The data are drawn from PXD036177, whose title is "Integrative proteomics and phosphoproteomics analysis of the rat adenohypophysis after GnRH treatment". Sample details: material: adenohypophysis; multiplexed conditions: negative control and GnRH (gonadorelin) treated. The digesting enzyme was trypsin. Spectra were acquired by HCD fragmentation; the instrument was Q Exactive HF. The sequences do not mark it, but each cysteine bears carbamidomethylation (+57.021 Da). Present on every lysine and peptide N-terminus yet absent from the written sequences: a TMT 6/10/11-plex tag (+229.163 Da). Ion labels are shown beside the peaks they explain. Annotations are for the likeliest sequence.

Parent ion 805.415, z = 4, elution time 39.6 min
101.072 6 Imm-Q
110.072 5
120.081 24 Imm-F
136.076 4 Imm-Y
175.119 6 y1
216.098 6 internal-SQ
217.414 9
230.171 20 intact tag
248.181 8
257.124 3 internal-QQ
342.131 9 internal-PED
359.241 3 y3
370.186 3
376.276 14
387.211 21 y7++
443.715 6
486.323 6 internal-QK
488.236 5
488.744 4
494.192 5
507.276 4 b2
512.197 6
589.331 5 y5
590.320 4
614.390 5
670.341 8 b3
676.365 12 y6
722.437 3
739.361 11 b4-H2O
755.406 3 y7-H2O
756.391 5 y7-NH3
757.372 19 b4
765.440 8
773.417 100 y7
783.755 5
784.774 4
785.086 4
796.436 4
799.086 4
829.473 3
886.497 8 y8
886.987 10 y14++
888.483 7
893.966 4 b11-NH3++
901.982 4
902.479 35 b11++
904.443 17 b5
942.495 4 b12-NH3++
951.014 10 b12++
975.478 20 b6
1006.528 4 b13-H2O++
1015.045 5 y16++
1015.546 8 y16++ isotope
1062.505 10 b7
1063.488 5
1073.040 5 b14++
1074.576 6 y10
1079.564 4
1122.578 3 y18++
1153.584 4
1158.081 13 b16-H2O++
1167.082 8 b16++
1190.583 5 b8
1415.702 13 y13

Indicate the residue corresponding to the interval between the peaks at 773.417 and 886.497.
For a gap of 113.080, the match is leucine or isoleucine (L/I), with residue mass 113.084.

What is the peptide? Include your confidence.
NYYSFASQQQKPEDSTIPSTELAR
Chance of being right: 0.99
Not ruled out: none in contention